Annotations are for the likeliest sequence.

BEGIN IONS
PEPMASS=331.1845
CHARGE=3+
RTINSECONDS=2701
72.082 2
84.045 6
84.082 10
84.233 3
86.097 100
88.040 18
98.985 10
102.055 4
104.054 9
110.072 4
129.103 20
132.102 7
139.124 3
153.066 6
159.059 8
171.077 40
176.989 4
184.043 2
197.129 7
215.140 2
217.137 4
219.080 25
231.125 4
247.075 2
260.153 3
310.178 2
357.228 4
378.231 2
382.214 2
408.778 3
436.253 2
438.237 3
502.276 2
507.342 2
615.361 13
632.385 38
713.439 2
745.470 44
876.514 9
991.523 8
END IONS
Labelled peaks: {"132.102": "y1+", "632.385": "y5+", "745.470": "y6+", "876.514": "y7+", "247.075": "b2+", "357.228": "y3-H2O+", "615.361": "y5-NH3+", "88.040": "a1+", "219.080": "a2+", "197.129": "internal IT-H2O", "215.140": "internal IT", "86.097": "immonium L/I", "104.054": "immonium M"}
Putative peptide: DMITRRSL, 98%
Modified residues: none
Molecular formula: C40H74N14O13S
Calculated mass: 990.5280 Da
Precursor mass error: +3.6 ppm
Intensity explained: 63%
Bonds covered: 4 of 7
Measured neutral mass: 990.532 Da
Order taken from the database: T4-S7

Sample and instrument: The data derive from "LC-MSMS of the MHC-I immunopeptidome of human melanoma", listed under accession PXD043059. In terms of species, the sample is from Homo sapiens. Sample conditions: extract: MHC class I immunoprecipitated peptides. No digest: the peptides were measured without adding a protease. The peptides were measured on orbitrap.